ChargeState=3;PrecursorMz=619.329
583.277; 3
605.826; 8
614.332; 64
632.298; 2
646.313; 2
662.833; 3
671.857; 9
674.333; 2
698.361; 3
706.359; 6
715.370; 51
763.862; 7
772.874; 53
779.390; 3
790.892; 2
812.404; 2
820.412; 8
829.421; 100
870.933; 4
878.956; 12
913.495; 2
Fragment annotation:
- 698.361: y6
- 913.495: y8 +SK
- 614.332: y11^2 +TGR
- 671.857: y12^2 +N[+0.9840]
- 715.370: y13^2 +S
- 772.874: y14^2 +D
- 829.421: y15^2 +I
- 878.956: y16^2 +V
- 605.826: y11-NH3^2
- 662.833: y12-H2O^2
- 706.359: y13-H2O^2
- 763.862: y14-H2O^2
- 820.412: y15-H2O^2
Peptide: VVIDSN[+0.9840]TGRSKGYGFVR - very high, 98%
Modified residues: deamidation on N6; Share of listed intensity explained: 95%; Bonds covered: 8 of 16; Order not fixed by the main ion series: T7-R9, S10-K11, G12-R17

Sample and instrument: This one is from Arabidopsis thaliana. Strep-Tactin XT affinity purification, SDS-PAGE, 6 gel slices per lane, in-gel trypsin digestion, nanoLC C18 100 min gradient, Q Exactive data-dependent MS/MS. Recorded for this sample: material: rosette leaf, StrepTactin affinity eluate. Proteolytic enzyme: trypsin. Tandem mass spectra were obtained on Q Exactive.